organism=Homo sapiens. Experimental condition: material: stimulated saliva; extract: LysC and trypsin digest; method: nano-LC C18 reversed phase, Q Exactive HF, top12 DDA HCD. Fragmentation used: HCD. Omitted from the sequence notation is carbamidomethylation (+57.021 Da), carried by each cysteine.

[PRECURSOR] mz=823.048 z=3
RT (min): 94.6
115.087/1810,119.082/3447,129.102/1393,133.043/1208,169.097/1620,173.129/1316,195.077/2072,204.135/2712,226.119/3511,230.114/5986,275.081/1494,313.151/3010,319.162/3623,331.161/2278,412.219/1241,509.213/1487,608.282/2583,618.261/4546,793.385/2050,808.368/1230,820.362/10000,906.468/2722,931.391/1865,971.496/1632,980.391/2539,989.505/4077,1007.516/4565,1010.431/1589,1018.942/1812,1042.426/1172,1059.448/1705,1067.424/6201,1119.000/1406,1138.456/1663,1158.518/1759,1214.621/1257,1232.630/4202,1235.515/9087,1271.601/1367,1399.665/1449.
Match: EAEGGVHLLTPQPASCPDVSSCR
Assignment confidence: strong, 90%
Close rivals: nothing close
Chemical formula: C101H163N31O37S2 | Source protein: Mucin-5B (MUC5B, Q9HC84) | Location: 5619-5641 | Protein's organism: Homo sapiens
Fragment assignments: imm C(cam) (133.043) | internal PA (169.097) | internal PQ (226.119) | y4+ (509.213) | y5+ (608.282) | y11++ (618.261) | b8+ (793.385) | y7+ (820.362) | b9+ (906.468) | y8+ (980.391) | b10-H2O+ (989.505) | b10+ (1007.516) | y9+ (1067.424) | y10+ (1138.456) | b12-H2O+ (1214.621) | b12+ (1232.630) | y11+ (1235.515)